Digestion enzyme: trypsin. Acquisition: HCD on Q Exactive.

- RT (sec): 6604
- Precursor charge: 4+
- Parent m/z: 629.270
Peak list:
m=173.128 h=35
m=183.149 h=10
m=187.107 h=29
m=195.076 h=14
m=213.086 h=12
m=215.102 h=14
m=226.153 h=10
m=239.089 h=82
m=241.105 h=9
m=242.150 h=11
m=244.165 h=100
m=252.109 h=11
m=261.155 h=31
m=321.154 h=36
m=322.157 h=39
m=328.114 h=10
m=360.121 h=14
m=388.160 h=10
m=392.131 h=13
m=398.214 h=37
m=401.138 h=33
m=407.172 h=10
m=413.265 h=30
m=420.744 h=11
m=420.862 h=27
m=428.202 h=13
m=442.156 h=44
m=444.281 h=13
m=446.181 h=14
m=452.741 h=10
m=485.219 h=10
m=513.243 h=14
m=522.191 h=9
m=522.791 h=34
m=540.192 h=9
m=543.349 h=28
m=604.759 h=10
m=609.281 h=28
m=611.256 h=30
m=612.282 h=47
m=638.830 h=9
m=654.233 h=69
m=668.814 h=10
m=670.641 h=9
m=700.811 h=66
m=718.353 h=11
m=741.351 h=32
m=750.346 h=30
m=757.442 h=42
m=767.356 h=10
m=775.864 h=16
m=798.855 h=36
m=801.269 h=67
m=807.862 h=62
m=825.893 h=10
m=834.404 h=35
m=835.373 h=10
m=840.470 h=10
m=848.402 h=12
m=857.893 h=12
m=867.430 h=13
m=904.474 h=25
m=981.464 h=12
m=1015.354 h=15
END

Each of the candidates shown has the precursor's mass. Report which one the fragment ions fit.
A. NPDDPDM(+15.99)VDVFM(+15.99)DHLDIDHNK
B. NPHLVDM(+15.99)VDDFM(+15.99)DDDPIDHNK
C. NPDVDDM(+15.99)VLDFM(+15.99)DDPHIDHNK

A: NPDDPDM(+15.99)VDVFM(+15.99)DHLDIDHNK.

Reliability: secure, 99%
Fragment ions: 195.076 is b2-NH3, 261.155 is y2, 328.114 is int. PDD, 360.121 is int. PDM(+15.99), 398.214 is y3, 442.156 is b4, 513.243 is y4, 540.192 is int. PDDPD, 654.233 is b6, 668.814 is y11-CH4SO++, 700.811 is y11++, 718.353 is y12-CH4SO++, 741.351 is y6, 750.346 is y12++, 775.864 is y13-CH4SO++, 798.855 is y13-H2O++, 801.269 is b7, 807.862 is y13++, 1015.354 is b9